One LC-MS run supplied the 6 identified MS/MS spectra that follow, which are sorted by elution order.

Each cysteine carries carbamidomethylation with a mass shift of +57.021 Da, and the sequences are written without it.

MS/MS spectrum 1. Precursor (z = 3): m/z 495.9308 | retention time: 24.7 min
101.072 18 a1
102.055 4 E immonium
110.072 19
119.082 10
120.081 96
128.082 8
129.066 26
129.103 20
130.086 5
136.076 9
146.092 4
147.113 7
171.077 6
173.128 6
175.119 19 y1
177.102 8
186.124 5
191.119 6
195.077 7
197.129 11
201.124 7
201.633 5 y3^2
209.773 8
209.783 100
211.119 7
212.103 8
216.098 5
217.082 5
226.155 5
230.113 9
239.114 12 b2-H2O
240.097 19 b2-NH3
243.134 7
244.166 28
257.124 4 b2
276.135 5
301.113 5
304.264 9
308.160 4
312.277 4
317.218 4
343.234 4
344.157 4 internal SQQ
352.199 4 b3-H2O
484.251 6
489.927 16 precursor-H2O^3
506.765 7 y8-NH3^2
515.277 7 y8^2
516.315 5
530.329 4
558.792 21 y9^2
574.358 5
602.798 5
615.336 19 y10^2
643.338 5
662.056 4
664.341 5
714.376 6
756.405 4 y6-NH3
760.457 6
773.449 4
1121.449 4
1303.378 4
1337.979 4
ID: QQLSQQLEEARR
Estimated confidence: strong
Intensity explained: 23% | Cleavages seen: 5 of 11 | Order not shown by the fragments: Q5-E9, A10-R11

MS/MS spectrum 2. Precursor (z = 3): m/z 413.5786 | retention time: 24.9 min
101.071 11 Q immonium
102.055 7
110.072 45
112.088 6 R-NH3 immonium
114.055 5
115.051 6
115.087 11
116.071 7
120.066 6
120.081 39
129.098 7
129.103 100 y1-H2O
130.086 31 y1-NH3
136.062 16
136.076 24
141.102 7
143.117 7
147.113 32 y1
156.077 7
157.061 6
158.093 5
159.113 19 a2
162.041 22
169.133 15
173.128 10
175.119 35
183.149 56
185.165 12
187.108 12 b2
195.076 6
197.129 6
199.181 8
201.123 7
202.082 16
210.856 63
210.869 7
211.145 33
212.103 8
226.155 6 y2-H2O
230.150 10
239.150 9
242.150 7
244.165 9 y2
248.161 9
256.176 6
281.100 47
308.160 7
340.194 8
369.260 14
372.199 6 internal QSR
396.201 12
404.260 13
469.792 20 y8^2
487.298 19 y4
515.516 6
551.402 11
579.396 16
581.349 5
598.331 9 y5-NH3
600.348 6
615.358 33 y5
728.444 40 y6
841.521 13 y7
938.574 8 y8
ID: VSNPLIQSRPK
Estimated confidence: very strong
Intensity explained: 35% | Cleavages seen: 8 of 10 | Order not shown by the fragments: V1-S2, S8-R9

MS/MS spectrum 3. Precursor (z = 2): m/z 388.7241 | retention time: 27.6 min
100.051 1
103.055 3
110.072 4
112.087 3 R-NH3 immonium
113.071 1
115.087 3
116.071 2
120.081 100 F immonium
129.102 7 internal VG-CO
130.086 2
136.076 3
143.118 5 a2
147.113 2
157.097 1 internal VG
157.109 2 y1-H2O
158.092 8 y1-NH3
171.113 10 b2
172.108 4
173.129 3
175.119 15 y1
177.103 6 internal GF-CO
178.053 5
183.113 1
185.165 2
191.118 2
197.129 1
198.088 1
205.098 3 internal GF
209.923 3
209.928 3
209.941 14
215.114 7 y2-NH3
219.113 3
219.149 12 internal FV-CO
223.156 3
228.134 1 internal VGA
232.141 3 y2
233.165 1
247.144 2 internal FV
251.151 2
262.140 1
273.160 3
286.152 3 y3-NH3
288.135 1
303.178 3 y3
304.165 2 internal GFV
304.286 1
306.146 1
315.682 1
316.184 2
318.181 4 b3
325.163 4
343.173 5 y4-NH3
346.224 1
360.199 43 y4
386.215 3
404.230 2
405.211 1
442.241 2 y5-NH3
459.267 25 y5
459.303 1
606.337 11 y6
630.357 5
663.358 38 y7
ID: IGFVGAGR
Estimated confidence: very strong
Intensity explained: 76% | Cleavages seen: 7 of 7 | Order not shown by the fragments: none

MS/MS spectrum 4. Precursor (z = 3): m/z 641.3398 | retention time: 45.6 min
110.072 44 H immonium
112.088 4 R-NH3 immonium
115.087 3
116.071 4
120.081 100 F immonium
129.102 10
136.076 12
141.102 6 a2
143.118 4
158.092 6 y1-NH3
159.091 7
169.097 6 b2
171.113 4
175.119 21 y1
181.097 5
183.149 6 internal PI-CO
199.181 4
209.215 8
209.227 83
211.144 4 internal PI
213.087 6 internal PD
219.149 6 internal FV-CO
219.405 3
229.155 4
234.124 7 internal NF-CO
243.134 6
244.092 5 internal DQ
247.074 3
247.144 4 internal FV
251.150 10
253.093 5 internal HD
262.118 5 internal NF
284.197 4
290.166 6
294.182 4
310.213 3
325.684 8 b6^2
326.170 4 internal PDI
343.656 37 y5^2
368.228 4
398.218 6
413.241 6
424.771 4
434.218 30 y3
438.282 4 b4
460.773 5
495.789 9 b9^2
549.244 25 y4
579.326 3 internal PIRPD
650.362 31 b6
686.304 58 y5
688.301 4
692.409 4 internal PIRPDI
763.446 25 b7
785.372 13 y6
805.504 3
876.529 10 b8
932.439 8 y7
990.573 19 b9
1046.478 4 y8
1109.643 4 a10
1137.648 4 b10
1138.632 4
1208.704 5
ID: APIRPDILNFVHDQMR
Estimated confidence: very strong
Intensity explained: 70% | Cleavages seen: 11 of 15 | Order not shown by the fragments: A1-P2, I3-R4, P5-D6, Q14-M15

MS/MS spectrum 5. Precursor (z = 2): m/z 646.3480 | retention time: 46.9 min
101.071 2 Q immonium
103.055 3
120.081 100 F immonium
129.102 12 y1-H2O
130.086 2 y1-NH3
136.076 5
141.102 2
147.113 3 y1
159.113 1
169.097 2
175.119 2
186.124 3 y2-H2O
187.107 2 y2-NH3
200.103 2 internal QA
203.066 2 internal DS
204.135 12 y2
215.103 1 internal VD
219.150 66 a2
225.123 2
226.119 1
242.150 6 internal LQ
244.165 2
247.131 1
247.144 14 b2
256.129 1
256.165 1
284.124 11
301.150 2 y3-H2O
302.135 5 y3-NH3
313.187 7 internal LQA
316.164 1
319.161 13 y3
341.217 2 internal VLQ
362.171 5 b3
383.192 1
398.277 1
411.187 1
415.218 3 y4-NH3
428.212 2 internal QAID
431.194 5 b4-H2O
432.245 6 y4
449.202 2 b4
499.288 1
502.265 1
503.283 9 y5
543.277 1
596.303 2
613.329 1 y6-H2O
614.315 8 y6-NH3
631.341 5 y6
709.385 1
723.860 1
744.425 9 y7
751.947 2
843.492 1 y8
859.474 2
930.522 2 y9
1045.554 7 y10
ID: FVDSVLQAIDGK
Estimated confidence: very strong
Intensity explained: 86% | Cleavages seen: 10 of 11 | Order not shown by the fragments: F1-V2

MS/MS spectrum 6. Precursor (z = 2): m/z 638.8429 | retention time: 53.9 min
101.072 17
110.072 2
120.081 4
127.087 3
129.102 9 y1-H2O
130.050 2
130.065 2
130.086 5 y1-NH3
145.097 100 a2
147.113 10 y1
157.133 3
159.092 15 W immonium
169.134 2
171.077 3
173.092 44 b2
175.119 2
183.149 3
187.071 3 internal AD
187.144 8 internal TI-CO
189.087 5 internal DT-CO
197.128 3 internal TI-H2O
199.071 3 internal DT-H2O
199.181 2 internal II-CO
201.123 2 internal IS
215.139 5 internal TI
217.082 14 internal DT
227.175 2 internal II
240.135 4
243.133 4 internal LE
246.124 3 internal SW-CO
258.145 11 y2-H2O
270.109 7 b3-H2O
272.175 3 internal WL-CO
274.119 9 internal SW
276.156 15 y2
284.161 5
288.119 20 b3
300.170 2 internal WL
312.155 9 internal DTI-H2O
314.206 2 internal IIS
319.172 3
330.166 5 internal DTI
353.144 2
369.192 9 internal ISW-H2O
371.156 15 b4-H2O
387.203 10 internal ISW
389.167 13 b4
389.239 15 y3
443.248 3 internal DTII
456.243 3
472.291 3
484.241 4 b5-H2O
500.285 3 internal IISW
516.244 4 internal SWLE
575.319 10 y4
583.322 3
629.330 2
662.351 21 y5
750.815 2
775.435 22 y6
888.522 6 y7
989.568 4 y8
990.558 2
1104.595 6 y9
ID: TADTIISWLEK
Estimated confidence: very strong
Intensity explained: 87% | Cleavages seen: 9 of 10 | Order not shown by the fragments: T1-A2

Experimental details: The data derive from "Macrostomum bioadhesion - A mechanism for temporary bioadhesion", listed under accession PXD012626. Material from Macrostomum lignano was analysed. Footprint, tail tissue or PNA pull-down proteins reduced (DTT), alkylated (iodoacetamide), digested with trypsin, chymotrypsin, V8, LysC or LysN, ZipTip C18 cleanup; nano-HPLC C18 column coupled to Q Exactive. The sample: strain: DV1. Digestion was done with trypsin. Instrument: Q Exactive (fragmentation by HCD).